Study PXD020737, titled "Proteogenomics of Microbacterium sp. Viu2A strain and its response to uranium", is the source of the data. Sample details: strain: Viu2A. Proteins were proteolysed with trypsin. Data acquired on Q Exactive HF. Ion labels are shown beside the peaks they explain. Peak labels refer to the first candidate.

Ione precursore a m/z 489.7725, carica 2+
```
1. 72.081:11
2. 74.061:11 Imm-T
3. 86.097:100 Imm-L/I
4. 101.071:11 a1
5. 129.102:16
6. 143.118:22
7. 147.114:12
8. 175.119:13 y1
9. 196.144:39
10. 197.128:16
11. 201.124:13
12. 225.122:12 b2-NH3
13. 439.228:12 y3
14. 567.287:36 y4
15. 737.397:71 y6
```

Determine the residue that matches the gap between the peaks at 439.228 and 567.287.
Observed difference: 128.059. Matching residue: glutamine (Q). Residue mass: 128.059.

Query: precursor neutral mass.
Computed: 977.530 Da. Method: (m/z − 1.00728) × 2.

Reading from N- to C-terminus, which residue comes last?
Arginine (R).

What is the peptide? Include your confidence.
QLGLQTYR
Confidence: very high, 99%